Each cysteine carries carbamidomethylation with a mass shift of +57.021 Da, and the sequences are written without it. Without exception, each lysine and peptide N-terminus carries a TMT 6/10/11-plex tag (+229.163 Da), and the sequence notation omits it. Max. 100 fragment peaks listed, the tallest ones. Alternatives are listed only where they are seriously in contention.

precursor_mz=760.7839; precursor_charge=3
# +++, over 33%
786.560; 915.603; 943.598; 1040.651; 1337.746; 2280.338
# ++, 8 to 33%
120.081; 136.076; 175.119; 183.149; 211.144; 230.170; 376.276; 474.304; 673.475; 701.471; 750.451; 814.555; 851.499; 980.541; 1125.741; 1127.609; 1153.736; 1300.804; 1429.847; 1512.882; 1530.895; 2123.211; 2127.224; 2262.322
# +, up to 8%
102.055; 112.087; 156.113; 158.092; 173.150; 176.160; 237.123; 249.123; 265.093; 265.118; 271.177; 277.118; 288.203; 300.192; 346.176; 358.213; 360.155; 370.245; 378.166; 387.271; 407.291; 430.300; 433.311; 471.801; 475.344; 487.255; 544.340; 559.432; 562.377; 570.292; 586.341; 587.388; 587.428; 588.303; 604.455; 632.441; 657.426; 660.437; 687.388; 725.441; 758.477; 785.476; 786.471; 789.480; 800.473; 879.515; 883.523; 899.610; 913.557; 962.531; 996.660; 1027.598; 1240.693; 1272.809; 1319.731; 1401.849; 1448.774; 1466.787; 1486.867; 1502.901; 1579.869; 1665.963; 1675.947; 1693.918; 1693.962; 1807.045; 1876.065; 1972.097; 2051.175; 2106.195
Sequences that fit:
  KNLEPLFETYLSVLR 99%
Mods: only the fixed ones
Formula: C101[13C]8H176N22[15N]2O28
Monoisotopic mass: 2279.3295 Da
Mass error: +0.2 ppm
Share of listed intensity explained: 84%
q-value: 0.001
Organism: Homo sapiens
Neutral mass: 2279.330 Da
Residues the ladder does not order: none
What each peak is:
ion	m/z
y1	175.119
y2	288.203
y3	387.271
y4	474.304
y5	587.388
y6	750.451
y7	851.499
y8	980.541
y9	1127.609
y10	1240.693
y11	1337.746
y12	1466.787
y13	1579.869
y14	1693.918
b1	587.428
b2	701.471
b3	814.555
b4	943.598
b5	1040.651
b6	1153.736
b7	1300.804
b8	1429.847
b9	1530.895
b10	1693.962
b11	1807.045
y1-17	158.092
y2-17	271.177
y3-17	370.245
y8-18	962.531
y11-18	1319.731
y12-18	1448.774
b9-18	1512.882
b10-18	1675.947
b12-18	1876.065
a1	559.432
a2	673.475
a3	786.560
a4	915.603
a6	1125.741
a7	1272.809
a8	1401.849
a9	1502.901
a10	1665.963
precursor	2280.338
int(PL-28)	183.149
int(PL)	211.144
int(TY-28)	237.123
int(FE-28)	249.123
int(TY)	265.118
int(FE)	277.118
int(LSV)	300.192
int(PLF)	358.213
int(FET-18)	360.155
int(FET)	378.166
int(EPLF)	487.255
int(PLFET)	588.303
imm(E)	102.055
imm(R-17)	112.087
imm(F)	120.081
imm(Y)	136.076
whole tag	230.170

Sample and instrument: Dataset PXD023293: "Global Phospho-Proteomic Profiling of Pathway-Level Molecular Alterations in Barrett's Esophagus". Organism(s): Homo sapiens. The sample: material: esophageal biopsy; multiplexed: Barrett's esophagus, paired adjacent normal and non-Barrett's control biopsies. Cleavage enzyme: trypsin. The instrument used was Q Exactive HF-X. Peaks come from MaxQuant's processed lists, in which most multiply charged fragments are given as 1+.